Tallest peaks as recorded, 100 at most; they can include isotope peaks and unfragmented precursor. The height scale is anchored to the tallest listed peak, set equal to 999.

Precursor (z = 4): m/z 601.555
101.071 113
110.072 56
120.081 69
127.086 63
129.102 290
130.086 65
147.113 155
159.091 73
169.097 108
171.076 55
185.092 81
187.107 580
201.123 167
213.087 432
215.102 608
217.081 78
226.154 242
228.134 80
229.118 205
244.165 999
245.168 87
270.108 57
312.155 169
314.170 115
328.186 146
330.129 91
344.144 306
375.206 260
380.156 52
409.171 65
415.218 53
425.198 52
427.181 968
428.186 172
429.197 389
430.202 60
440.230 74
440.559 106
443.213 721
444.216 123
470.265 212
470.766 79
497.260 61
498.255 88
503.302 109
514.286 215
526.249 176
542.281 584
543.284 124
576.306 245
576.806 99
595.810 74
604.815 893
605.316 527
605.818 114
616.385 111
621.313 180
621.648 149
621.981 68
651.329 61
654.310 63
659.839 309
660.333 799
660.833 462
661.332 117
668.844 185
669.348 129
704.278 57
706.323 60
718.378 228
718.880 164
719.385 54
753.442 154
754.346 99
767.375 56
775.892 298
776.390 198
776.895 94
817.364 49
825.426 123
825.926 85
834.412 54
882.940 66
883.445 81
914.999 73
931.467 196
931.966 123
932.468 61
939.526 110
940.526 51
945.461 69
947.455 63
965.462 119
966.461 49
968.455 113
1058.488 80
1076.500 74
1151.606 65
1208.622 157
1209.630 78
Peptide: VDIDVPDVDVQGPDWHLKMPK (99%)
Formula: C108H167N27O33S
Share of listed intensity explained: 91%
Bond coverage: 18 of 20
Protein match: Neuroblast differentiation-associated protein AHNAK (AHNAK, Q09666)
Species: Homo sapiens
Measured neutral mass: 2402.191 Da
Order not fixed by the main ion series: V1-D2, P13-D14
Ion assignments: y1 (147.113), y2 (244.165), y3 (375.206), y4 (503.302), y5 (616.385), y6 (753.442), y7 (939.526), y7^2 (470.265), y9 (1151.606), y9^2 (576.306), y10 (1208.622), y10^2 (604.815), y11^2 (668.844), y12^2 (718.378), y13^2 (775.892), y14^2 (825.426), y15^2 (882.940), y16^2 (931.467), y16^3 (621.313), b2 (215.102), b3 (328.186), b4 (443.213), b5 (542.281), b9 (968.455), y1-H2O (129.102), y1-NH3 (130.086), y2-H2O (226.154), y10-H2O^2 (595.810), y11-H2O^2 (659.839), y11-NH3^2 (660.333), y13-NH3^2 (767.375), b4-H2O (425.198), a2 (187.107), a4 (415.218), a5 (514.286), PD-CO internal (185.092), DI-CO internal (201.123), PD internal (213.087), VQ internal (228.134), DI internal (229.118), GPD internal (270.108), DVP internal (312.155), VDV internal (314.170), DVD internal (330.129), DID internal (344.144), DVPD internal (427.181), DVDV internal (429.197), PDVDV internal (526.249), PDVDVQ internal (654.310), Q immonium (101.071), H immonium (110.072), W immonium (159.091), y2 M+1 (245.168), DVPD internal M+1 (428.186), DVDV internal M+1 (430.202), b4 M+1 (444.216), y7^2 M+1 (470.766), b5 M+1 (543.284), y9^2 M+1 (576.806), y10^2 M+1 (605.316), y10^2 M+2 (605.818), y16^3 M+1 (621.648), y16^3 M+2 (621.981), y11-NH3^2 M+1 (660.833), y11-NH3^2 M+2 (661.332), y11^2 M+1 (669.348), y12^2 M+1 (718.880), y12^2 M+2 (719.385), y13^2 M+1 (776.390), y13^2 M+2 (776.895), y14^2 M+1 (825.926), y15^2 M+1 (883.445), y16^2 M+1 (931.966), y16^2 M+2 (932.468), y7 M+1 (940.526), y10 M+1 (1209.630)

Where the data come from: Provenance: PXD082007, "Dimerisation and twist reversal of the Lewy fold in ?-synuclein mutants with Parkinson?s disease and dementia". The sample under study is from Homo sapiens. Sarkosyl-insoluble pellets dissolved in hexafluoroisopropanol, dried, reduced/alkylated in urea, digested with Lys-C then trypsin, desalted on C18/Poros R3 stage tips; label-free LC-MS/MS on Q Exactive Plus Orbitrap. Peptides were generated by digestion with trypsin. Tandem mass spectra were obtained by HCD.